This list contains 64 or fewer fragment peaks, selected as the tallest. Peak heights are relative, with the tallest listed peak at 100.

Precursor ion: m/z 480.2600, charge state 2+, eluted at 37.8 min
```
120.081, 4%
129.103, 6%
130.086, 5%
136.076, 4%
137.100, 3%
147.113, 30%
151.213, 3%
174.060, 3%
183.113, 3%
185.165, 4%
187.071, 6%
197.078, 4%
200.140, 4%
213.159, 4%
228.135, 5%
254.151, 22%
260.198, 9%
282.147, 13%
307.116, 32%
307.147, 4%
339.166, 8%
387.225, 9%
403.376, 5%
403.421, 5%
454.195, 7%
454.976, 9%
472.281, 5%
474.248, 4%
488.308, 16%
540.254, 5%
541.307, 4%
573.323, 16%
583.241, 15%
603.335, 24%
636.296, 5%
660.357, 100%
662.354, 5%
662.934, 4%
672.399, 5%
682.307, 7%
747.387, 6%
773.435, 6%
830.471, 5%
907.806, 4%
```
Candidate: EGLGN(+0.98)EVLK (90%)
Modifications: deamidation on N5; Formula: C41H70N10O16; Calculated monoisotopic mass: 958.4971 Da; Error: +8.7 ppm; Explained intensity: 61%; Protein match: NBAS subunit of NRZ tethering complex (NBAS, A2RRP1); Organism: Homo sapiens; Neutral mass: 958.505 Da
Annotation:
m/z 147.113: y1
m/z 260.198: y2
m/z 488.308: y4
m/z 603.335: y5
m/z 660.357: y6
m/z 773.435: y7
m/z 387.225: y7++
m/z 187.071: b2
m/z 129.103: y1-H2O
m/z 130.086: y1-NH3
m/z 282.147: b3-H2O
m/z 339.166: b4-H2O
m/z 454.195: b5-H2O
m/z 583.241: b6-H2O
m/z 682.307: b7-H2O
m/z 185.165: int VL-CO
m/z 213.159: int VL
m/z 228.135: int GLG

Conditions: Organism(s): Homo sapiens. Digestion was done with trypsin. Fragmentation was carried out by HCD.